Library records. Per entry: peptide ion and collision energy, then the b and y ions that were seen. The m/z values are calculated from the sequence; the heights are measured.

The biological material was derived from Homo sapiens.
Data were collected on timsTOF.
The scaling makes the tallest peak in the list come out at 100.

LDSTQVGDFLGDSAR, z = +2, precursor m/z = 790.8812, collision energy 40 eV
229.12 / 81 "b2"
448.22 / 66 "y4"
505.24 / 99 "y5"
545.26 / 33 "b5"
618.32 / 59 "y6"
644.33 / 66 "b6"
701.35 / 37 "b7"
765.39 / 70 "y7"
816.37 / 83 "b8"
880.42 / 26 "y8"
937.44 / 100 "y9"
1036.51 / 39 "y10"
1076.53 / 34 "b10"
1164.56 / 26 "y11"
1352.64 / 39 "y13"

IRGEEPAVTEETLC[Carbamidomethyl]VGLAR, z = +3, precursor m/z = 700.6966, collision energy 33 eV
246.16 / 30 "y2"
341.68 / 33 "b6(2+)"
359.24 / 45 "y3"
416.26 / 58 "y4"
445.25 / 34 "y8(2+)"
456.26 / 42 "b4"
477.26 / 47 "b9(2+)"
515.33 / 24 "y5"
541.78 / 27 "b10(2+)"
585.30 / 10 "b5"
606.30 / 32 "b11(2+)"
624.82 / 37 "y11(2+)"
656.82 / 37 "b12(2+)"
675.36 / 100 "y6"
682.35 / 32 "b6"
713.36 / 39 "b13(2+)"
753.39 / 36 "b7"
788.44 / 67 "y7"
852.46 / 45 "b8"
889.49 / 46 "y8"
927.97 / 34 "b17(2+)"
953.51 / 19 "b9"
1018.53 / 9 "y9"
1082.55 / 23 "b10"
1147.58 / 21 "y10"

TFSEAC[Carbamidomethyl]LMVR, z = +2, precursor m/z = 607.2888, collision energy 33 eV
249.12 / 35 "b2"
274.19 / 29 "y2"
336.16 / 53 "b3"
405.23 / 71 "y3"
465.20 / 6 "b4"
518.31 / 80 "y4"
536.24 / 42 "b5"
678.34 / 90 "y5"
749.38 / 100 "y6"
878.42 / 33 "y7"
940.39 / 37 "b8"
965.45 / 99 "y8"
1112.52 / 55 "y9"

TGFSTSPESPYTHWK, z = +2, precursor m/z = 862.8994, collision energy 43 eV
306.14 / 18 "b3"
333.19 / 26 "y2"
393.18 / 42 "b4"
470.25 / 48 "y3"
494.22 / 42 "b5"
571.30 / 17 "y4"
581.26 / 17 "b6"
734.36 / 22 "y5"
807.35 / 37 "b8"
831.41 / 56 "y6"
894.38 / 14 "b9"
918.45 / 14 "y7"
1047.49 / 28 "y8"
1144.54 / 100 "y9"
1154.50 / 35 "b11"
1231.57 / 33 "y10"
1332.62 / 14 "y11"
1419.65 / 26 "y12"

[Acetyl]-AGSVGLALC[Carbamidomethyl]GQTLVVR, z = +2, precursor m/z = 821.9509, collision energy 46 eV
258.11 / 66 "b3"
357.18 / 80 "b4"
373.26 / 59 "y3"
414.20 / 100 "b5"
486.34 / 45 "y4"
527.28 / 31 "b6"
587.39 / 38 "y5"
598.32 / 41 "b7"
711.40 / 52 "b8"
715.45 / 53 "y6"
772.47 / 61 "y7"
932.50 / 37 "y8"
1045.58 / 32 "y9"
1116.62 / 53 "y10"
1229.70 / 56 "y11"
1286.72 / 35 "y12"

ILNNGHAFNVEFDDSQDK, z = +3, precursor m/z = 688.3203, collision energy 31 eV
390.20 / 84 "y3"
477.23 / 43 "y4"
491.25 / 100 "b9(2+)"
512.28 / 71 "b5"
540.78 / 100 "b10(2+)"
541.74 / 66 "y9(2+)"
592.26 / 90 "y5"
605.30 / 39 "b11(2+)"
649.34 / 47 "b6"
678.84 / 78 "b12(2+)"
707.28 / 60 "y6"
804.85 / 67 "y14(2+)"
854.35 / 62 "y7"
861.87 / 61 "y15(2+)"
867.45 / 33 "b8"
918.89 / 76 "y16(2+)"
975.43 / 79 "y17(2+)"
981.49 / 35 "b9"
983.40 / 64 "y8"
1080.56 / 39 "b10"
1209.60 / 36 "b11"